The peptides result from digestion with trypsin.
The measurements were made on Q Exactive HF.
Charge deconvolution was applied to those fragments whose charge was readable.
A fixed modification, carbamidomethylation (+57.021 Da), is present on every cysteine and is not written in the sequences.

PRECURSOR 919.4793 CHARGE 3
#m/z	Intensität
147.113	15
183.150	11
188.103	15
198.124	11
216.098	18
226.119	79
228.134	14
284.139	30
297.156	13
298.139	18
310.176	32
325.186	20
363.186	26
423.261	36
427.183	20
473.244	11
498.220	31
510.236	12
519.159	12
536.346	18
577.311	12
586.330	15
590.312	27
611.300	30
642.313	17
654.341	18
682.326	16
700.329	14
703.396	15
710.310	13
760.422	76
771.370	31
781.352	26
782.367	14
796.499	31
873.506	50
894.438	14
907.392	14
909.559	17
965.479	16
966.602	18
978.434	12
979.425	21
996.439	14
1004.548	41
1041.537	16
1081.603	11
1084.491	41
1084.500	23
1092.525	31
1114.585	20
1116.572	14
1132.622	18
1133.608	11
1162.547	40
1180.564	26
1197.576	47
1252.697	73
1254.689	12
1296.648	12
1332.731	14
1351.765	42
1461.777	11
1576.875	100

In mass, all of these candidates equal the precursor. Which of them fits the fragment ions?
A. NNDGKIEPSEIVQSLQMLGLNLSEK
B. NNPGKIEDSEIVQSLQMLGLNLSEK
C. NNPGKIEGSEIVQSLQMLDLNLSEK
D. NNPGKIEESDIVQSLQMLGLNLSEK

A
Matching the b and y ions to the spectrum gives 15 for A, 12 for B, 4 for C and 12 for D.

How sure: 99%
Ions assigned:
147.113 y1
363.186 y3
590.312 y5
642.313 b6
703.396 y6
760.422 y7
771.370 b7
873.506 y8
1004.548 y9
1084.491 b10
1114.585 y20^2
1132.622 y10
1180.564 b11-NH3
1197.576 b11
1296.648 b12
1332.731 y12